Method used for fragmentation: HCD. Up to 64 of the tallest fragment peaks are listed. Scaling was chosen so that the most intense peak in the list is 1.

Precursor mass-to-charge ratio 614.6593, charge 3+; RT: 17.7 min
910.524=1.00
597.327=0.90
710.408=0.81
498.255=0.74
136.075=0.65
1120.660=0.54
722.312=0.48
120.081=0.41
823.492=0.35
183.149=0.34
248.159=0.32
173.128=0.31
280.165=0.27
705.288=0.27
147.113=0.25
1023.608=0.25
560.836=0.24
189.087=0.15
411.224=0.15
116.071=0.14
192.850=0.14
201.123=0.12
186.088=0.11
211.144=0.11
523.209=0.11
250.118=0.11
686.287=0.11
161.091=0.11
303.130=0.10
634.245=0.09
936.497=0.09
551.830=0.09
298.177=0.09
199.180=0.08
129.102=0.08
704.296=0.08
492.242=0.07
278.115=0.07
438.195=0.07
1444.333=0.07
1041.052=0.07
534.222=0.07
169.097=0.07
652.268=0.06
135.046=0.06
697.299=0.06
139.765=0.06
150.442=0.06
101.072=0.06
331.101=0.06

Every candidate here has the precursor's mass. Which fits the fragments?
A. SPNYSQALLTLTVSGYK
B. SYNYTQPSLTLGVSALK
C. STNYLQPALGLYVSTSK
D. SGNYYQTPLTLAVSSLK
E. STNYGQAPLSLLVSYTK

Candidate E: STNYGQAPLSLLVSYTK. Matched b and y ions stand at 1 for A, 1 for B, 3 for C, 1 for D and 14 for E.

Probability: 99%
Assignments: y1 147.113; y2 248.159; y3 411.224; y4 498.255; y5 597.327; y6 710.408; y7 823.492; y8 910.524; y9 1023.608; y10 1120.660; y10(2+) 560.836; b2 189.087; b3 303.130; b7 722.312; y1-H2O 129.102; y2-NH3(2+) 116.071; y10-H2O(2+) 551.830; b6-NH3 634.245; b7-H2O 704.296; b7-NH3 705.288; a2 161.091; internal-AP 169.097; internal-LS-CO 173.128; internal-PL-CO 183.149; internal-GQ 186.088; internal-LS 201.123; internal-PL 211.144; internal-NY-CO 250.118; internal-NY 278.115; internal-PLS-H2O 280.165; internal-PLS 298.177; immonium Q 101.072; immonium Y 136.075